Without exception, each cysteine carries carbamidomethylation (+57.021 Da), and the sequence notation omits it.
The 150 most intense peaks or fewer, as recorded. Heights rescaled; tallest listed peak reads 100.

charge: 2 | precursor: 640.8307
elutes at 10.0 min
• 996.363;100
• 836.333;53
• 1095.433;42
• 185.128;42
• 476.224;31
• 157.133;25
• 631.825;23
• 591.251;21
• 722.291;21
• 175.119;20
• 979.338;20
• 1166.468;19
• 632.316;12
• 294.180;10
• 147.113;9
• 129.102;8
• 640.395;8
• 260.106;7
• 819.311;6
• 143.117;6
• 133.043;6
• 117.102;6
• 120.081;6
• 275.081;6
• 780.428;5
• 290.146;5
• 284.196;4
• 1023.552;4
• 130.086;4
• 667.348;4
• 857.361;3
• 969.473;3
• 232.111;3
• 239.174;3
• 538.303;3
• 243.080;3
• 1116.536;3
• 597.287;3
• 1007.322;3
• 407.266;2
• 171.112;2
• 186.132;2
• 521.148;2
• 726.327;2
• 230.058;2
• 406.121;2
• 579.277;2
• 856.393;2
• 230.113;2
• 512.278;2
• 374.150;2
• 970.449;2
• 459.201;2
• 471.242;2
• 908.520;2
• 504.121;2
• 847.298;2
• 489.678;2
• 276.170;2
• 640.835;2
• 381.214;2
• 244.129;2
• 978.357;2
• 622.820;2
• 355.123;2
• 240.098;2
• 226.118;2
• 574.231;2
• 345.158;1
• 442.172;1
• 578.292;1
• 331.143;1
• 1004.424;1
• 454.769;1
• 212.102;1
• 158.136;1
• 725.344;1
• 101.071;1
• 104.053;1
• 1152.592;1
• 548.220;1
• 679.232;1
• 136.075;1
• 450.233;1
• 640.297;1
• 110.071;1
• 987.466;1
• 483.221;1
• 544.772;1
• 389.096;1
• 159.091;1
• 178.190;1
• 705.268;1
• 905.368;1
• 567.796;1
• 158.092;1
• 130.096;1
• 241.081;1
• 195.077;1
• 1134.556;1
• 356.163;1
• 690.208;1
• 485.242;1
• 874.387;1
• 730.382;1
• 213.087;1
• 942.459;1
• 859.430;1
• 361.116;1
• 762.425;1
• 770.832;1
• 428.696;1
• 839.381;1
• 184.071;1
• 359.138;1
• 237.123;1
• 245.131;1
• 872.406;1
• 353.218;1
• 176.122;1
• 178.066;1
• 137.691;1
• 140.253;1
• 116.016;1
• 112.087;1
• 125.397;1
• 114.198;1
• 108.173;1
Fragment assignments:
147.113,y1
294.180,y2
407.266,y3
538.303,y4
667.348,y5
780.428,y6
908.520,y7
454.769,y7^2
1023.552,y8
512.278,y8^2
1152.592,y9
874.387,b7
1134.556,b9
129.102,y1-18
130.086,y1-17
276.170,y2-18
762.425,y6-18
567.796,y9-18^2
240.098,b2-18
241.081,b2-17
355.123,b3-18
483.221,b4-18
597.287,b5-17
725.344,b6-18
726.327,b6-17
856.393,b7-18
857.361,b7-17
428.696,b7-18^2
969.473,b8-18
970.449,b8-17
485.242,b8-18^2
1116.536,b9-18
101.071,a1
230.113,a2
631.825,parent-18^2
632.316,parent-17^2
104.053,immonium M
120.081,immonium F
Likeliest peptide: QEDKLEMLFK [0.99]
Calculated monoisotopic mass: 1279.6482 Da
Precursor error: -1.1 ppm
Explained intensity: 20%
Bond coverage: 9 of 9
Neutral mass: 1279.647 Da
Order taken from the database: none

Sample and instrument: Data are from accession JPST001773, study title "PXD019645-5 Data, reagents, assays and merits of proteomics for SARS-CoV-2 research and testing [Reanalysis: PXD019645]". Protease for the digest: trypsin. Data were collected on Orbitrap Fusion Lumos.